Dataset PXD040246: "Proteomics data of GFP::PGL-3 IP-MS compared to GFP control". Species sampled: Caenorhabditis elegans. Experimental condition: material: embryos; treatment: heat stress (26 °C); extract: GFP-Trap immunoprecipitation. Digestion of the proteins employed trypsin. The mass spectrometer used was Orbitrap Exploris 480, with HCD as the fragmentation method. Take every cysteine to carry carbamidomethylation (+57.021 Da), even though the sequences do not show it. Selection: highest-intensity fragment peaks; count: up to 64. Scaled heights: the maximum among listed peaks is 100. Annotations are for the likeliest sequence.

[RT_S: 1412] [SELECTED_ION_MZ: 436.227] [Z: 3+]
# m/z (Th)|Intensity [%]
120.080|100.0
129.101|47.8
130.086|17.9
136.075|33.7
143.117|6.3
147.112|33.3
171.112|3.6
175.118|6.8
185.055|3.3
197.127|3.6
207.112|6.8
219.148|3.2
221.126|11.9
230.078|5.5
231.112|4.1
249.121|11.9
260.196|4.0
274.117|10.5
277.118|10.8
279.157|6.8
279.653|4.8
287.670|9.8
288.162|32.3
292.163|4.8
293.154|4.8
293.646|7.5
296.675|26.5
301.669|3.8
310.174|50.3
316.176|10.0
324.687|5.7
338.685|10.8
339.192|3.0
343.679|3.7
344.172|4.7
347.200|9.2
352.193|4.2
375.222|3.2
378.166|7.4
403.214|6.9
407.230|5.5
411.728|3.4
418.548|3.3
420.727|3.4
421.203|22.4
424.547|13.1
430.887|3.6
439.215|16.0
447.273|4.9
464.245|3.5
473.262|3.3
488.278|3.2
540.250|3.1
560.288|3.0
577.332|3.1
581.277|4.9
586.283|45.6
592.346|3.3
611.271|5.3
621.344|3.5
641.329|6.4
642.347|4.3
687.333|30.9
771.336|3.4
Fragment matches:
147.112: y1 +K
310.174: y2 +Y
439.215: y3 +E
586.283: y4 +F
293.646: y4^2
687.333: y5 +T
344.172: y5^2
129.101: b2^2 +KK
130.086: y1-17
292.163: y2-18
421.203: y3-18
581.277: y9-17^2
301.669: b5-18^2
352.193: b6-18^2
221.126: int. FT-28
231.112: int. FT-18
249.121: int. FT
277.118: int. FE
378.166: int. TFE
120.080: imm(F)
136.075: imm(Y)
Match: KKESFTFEYK [99%]
Modifications: none; Monoisotopic mass: 1305.6605 Da; Species: Caenorhabditis elegans; Precursor neutral mass: 1305.659 Da; Residues the ladder does not order: E3-F5